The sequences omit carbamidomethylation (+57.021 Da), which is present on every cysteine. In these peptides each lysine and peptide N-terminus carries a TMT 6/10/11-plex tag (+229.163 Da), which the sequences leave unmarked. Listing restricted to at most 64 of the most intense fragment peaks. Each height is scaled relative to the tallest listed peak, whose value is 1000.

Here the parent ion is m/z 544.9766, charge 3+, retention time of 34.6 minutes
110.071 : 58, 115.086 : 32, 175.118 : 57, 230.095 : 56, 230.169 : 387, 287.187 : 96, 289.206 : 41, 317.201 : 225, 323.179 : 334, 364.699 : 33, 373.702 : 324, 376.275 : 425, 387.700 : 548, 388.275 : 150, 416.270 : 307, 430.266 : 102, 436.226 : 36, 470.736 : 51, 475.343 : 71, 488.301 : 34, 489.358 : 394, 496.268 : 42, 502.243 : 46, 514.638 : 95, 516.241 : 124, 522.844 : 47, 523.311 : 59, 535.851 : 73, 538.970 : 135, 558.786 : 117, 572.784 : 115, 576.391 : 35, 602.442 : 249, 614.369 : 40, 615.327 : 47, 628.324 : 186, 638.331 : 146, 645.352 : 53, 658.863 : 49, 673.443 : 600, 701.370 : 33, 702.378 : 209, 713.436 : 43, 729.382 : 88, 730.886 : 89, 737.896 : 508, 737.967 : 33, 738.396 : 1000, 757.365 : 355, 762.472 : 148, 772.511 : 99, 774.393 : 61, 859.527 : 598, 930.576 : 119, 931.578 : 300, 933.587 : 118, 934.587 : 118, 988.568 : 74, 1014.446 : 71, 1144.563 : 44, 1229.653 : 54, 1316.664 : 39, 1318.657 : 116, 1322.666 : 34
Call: SGRDEPCLLK [firm]
Modifications: only the fixed ones | Formula: C64[13C]8H123N17[15N]2O21S | Monoisotopic mass: 1631.9071 Da | Precursor mass error: +0.5 ppm | Matched intensity: 46% | Source protein: Calponin-homology (CH) domain-containing protein (FLNB, A0ABI7YC43) | Order not shown by the fragments: G2-D4
Peak assignments: 859.527 [y5], 387.700 [b5^2], 376.275 [y1], 489.358 [y2], 230.169 [whole tag], 757.365 [b5-NH3], 323.179 [b4^2], 602.442 [y3], 317.201 [b1], 628.324 [b4-NH3], 762.472 [y4], 538.970 [parent-H2O^3], 516.241 [b7^2], 572.784 [b8^2], 430.266 [y5^2], 988.568 [y6], 1014.446 [b7-NH3], 774.393 [b5], 645.352 [b4], 658.863 [y9^2], 1144.563 [b8], 289.206 [a1], 436.226 [b6^2]

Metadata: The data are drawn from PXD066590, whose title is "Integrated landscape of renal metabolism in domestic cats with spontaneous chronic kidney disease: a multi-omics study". This one is from Felis catus. Sample conditions: material: kidney cortex. Enzyme used for proteolysis: trypsin. Which instrument? Orbitrap Fusion Lumos.